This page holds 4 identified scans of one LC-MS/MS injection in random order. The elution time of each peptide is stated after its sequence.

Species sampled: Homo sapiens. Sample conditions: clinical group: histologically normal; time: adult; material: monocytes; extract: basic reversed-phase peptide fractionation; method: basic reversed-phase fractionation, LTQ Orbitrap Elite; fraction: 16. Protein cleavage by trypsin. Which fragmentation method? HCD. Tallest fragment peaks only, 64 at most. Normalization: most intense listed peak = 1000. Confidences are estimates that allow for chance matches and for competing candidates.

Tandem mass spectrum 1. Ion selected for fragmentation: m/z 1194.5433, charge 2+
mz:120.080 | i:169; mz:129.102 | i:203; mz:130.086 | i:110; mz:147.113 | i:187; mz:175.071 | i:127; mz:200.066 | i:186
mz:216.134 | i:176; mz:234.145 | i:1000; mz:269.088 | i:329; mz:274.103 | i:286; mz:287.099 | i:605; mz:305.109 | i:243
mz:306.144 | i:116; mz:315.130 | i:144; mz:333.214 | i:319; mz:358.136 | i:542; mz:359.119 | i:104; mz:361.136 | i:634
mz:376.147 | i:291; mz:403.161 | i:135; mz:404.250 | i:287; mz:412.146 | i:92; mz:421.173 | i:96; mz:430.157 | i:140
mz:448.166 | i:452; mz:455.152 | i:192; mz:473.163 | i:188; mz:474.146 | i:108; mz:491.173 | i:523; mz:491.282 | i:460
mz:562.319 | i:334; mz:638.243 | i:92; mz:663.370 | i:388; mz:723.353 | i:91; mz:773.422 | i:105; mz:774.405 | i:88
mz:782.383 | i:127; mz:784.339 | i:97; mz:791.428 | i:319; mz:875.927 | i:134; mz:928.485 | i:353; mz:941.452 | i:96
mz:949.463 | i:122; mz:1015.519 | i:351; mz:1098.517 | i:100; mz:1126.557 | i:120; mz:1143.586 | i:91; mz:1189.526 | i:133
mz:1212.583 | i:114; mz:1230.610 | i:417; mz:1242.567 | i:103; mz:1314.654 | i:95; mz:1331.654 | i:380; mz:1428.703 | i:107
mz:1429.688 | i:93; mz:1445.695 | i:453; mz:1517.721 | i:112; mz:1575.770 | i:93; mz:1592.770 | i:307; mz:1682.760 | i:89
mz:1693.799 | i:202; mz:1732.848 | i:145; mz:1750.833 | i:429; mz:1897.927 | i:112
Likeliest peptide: [Carbamyl]-SSSADFGTFNTSQSHQTASAVSK
Estimated probability: 99%
Fragment matches: 120.080 Imm-F, 129.102 y1-H2O, 130.086 y1-NH3, 147.113 y1, 175.071 int. SS, 200.066 b2-H2O, 216.134 y2-H2O, 234.145 y2, 274.103 int. SAD, 287.099 b3-H2O, 305.109 b3, 306.144 int. FGT, 333.214 y3, 358.136 b4-H2O, 361.136 int. SSAD, 376.147 b4, 404.250 y4, 421.173 int. SADF, 473.163 b5-H2O, 491.173 b5, 491.282 y5, 562.319 y6, 638.243 b6, 663.370 y7, 723.353 y14^2, 773.422 y8-H2O, 774.405 y8-NH3, 791.428 y8, 875.927 y17^2, 928.485 y9, 949.463 y18^2, 1015.519 y10, 1126.557 y11-NH3, 1143.586 y11, 1212.583 y12-H2O, 1230.610 y12, 1331.654 y13, 1445.695 y14, 1592.770 y15, 1693.799 y16, 1750.833 y17, 1897.927 y18
Elution time: 35.2 minutes

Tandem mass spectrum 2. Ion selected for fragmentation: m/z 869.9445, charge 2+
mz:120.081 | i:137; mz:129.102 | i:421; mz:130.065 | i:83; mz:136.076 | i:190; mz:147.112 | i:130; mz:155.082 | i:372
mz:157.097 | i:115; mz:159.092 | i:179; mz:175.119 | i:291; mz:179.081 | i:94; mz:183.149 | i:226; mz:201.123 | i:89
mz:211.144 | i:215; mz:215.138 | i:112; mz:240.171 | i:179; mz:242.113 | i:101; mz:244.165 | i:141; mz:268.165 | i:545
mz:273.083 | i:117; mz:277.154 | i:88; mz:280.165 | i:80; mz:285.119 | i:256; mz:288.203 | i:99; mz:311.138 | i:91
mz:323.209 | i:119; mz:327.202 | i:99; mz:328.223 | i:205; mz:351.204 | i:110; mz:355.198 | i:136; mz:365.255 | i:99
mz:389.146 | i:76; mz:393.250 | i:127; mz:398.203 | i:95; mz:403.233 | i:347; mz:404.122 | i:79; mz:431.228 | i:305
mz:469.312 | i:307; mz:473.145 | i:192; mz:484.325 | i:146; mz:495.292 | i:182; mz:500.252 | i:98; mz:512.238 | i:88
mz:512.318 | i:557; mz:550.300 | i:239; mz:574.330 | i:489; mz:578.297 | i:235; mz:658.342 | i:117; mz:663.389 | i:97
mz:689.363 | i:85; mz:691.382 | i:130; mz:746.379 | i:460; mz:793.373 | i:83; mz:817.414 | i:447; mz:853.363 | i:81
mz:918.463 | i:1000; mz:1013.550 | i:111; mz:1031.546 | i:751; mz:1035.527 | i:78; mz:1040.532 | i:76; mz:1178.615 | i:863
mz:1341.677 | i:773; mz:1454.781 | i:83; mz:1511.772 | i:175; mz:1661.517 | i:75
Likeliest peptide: [Carbamyl]-SPGLYFLTAGDQGTLR
Estimated probability: 99%
Fragment matches: 120.081 Imm-F, 136.076 Imm-Y, 155.082 int. PG, 175.119 y1, 215.138 int. LT, 268.165 int. PGL, 277.154 int. LY, 285.119 b3, 288.203 y2, 311.138 int. YF, 398.203 b4, 431.228 int. PGLY, 574.330 y5, 578.297 int. PGLYF, 689.363 y6, 691.382 int. PGLYFL, 746.379 y7, 817.414 y8, 918.463 y9, 1031.546 y10, 1178.615 y11, 1341.677 y12, 1511.772 y14
Elution time: 70.4 minutes

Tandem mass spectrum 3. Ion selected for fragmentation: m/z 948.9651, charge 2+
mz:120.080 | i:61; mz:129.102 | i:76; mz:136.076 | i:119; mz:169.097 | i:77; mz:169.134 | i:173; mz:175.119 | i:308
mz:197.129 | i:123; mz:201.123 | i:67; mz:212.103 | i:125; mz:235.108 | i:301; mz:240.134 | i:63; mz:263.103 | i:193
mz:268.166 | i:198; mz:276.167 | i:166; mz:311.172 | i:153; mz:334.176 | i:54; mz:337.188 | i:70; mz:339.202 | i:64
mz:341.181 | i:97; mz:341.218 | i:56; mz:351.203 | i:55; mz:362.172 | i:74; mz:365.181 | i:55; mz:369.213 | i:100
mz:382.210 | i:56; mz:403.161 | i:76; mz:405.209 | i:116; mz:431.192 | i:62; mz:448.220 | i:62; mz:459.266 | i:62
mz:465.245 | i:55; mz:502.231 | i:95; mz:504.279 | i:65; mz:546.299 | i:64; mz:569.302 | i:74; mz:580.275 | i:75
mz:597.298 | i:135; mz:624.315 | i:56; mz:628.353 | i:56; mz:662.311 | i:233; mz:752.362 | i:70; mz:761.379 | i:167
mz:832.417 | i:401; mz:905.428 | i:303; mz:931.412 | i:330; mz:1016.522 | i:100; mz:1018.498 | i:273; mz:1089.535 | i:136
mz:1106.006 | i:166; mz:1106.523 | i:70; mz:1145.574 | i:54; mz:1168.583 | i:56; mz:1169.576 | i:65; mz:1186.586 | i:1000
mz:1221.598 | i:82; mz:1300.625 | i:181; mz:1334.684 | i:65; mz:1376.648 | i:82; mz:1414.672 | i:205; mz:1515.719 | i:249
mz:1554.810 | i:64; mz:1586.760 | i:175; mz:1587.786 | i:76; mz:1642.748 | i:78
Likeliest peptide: [Carbamyl]-APVATNNPAWAVQEETR
Estimated probability: 99%
Fragment matches: 169.097 int. PA, 169.134 int. PV-CO, 175.119 y1, 197.129 int. PV, 212.103 b2, 268.166 int. PVA, 276.167 y2, 311.172 b3, 369.213 int. PVAT, 382.210 b4, 405.209 y3, 465.245 b5-H2O, 569.302 a6, 580.275 b6-NH3, 597.298 b6, 662.311 y5, 761.379 y6, 832.417 y7, 1018.498 y8, 1089.535 y9, 1168.583 y10-H2O, 1186.586 y10, 1300.625 y11, 1414.672 y12, 1515.719 y13, 1586.760 y14
Elution time: 50.3 minutes

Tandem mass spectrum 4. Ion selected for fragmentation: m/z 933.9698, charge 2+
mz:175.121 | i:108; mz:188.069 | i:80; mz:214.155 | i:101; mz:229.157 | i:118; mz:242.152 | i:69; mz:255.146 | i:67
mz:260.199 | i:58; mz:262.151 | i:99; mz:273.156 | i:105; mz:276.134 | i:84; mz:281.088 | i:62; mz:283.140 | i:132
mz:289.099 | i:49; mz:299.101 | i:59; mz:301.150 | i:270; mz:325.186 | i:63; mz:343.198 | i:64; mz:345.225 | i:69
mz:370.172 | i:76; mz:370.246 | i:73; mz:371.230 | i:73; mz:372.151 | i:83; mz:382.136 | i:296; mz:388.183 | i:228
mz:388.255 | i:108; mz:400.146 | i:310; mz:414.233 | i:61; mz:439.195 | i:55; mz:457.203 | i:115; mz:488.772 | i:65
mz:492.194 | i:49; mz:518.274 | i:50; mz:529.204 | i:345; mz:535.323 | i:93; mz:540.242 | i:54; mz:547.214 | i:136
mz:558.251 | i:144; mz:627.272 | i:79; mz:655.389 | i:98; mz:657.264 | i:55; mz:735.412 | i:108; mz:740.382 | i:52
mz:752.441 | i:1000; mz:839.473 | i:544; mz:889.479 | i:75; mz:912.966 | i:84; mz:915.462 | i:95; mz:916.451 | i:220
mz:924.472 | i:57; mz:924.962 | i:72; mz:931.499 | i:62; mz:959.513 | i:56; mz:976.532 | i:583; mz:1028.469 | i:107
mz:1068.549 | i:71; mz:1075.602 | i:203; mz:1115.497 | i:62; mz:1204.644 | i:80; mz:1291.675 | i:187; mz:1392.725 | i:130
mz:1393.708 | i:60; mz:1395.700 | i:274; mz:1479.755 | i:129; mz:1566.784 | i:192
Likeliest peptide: [Carbamyl]-GSISSTSEVHSPPNVGLR
Estimated probability: 99%
Fragment matches: 175.121 y1, 188.069 b2, 273.156 a3, 283.140 b3-H2O, 301.150 b3, 345.225 y3, 370.172 b4-H2O, 388.183 b4, 457.203 b5-H2O, 488.772 y9^2, 558.251 b11^2, 655.389 y6, 735.412 y7-NH3, 740.382 y14^2, 752.441 y7, 839.473 y8, 924.962 precursor-H2O^2, 959.513 y9-NH3, 976.532 y9, 1028.469 b10, 1075.602 y10, 1115.497 b11, 1204.644 y11, 1291.675 y12, 1392.725 y13, 1479.755 y14, 1566.784 y15
Elution time: 35.9 minutes